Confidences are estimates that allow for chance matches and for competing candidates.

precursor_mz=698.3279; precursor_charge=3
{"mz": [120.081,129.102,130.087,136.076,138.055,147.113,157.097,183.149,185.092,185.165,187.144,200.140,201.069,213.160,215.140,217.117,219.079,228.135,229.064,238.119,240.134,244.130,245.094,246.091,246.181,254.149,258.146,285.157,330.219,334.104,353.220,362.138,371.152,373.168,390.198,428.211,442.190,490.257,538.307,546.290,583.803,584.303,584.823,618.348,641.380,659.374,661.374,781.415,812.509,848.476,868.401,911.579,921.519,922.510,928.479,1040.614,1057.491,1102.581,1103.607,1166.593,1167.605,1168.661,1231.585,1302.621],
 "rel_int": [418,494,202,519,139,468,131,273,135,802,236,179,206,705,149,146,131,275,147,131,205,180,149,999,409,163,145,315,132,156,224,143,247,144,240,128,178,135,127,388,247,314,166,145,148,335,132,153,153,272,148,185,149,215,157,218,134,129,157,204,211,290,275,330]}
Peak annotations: Imm-F 120.081, y1-H2O 129.102, y1-NH3 130.087, Imm-Y 136.076, y1 147.113, b2-NH3 229.064, int VAS-H2O 240.134, b2 246.091, y2 246.181, int VAS 258.146, int AM[Oxidation]D 334.104, int M[Oxidation]DV 362.138, y4 490.257, y5 618.348, y6 781.415, y7 928.479, y10 1231.585, y11 1302.621
Candidate sequences:
1. MNIAM[Oxidation]DVASSEFYKEDVK 99%
Modified residues: oxidation on M5
Monoisotopic mass: 2091.9493 Da
Precursor mass error: +6.0 ppm
Share of listed intensity explained: 35%
Backbone bonds with an ion: 9 of 17
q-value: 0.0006
Residues whose order the peaks leave open: M1-N2, I3-V7, S9-E11, E15-D16

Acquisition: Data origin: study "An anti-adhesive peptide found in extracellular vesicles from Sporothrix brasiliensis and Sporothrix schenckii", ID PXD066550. Species of origin: Sporothrix sp. Digestion of the proteins employed trypsin. These are HCD spectra acquired on Orbitrap Exploris 480.